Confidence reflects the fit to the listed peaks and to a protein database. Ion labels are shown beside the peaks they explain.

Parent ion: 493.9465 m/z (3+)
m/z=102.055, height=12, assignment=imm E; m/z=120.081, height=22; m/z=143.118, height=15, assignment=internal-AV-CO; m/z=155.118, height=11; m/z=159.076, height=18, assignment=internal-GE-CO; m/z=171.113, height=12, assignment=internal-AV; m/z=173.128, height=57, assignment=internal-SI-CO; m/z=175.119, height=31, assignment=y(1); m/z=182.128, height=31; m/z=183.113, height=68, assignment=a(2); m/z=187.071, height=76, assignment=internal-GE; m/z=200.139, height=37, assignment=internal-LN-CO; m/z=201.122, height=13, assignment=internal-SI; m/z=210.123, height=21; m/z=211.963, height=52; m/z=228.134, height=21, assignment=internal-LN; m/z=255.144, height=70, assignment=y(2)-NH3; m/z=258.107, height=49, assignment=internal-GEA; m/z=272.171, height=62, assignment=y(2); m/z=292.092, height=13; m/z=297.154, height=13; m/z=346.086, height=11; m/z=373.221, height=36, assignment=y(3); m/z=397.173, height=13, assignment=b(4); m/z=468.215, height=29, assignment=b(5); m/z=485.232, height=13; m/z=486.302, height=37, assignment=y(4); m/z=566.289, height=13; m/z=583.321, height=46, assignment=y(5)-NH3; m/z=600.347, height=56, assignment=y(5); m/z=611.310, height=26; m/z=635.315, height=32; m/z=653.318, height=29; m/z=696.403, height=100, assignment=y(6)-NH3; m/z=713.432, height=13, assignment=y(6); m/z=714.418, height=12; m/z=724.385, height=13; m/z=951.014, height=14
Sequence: [-17.0265]-QVGEAVSILNLTPR
ID confidence: very likely, 90%
Mods: cyclisation to pyroglutamate on the N-terminus
Molecular formula: C65H110N18O21
Calculated mass: 1478.8093 Da
Precursor mass error: +5.7 ppm
Explained intensity: 73%
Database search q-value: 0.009
Protein match: Large ribosomal subunit protein uL22 (rplV, P42060)
Residues: 28-41
Precursor neutral mass: 1478.818 Da
Order not shown by the fragments: Q1-E4, V6-I8

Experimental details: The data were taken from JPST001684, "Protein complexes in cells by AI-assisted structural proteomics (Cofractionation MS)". Origin (species): Bacillus subtilis subsp. subtilis str. 168. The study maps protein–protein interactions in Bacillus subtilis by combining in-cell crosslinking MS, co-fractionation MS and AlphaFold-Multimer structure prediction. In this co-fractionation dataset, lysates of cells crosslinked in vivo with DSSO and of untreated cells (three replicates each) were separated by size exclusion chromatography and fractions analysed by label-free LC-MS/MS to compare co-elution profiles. Sample details: strain: 168. Digest: trypsin. Mass spectrometer used: Q Exactive.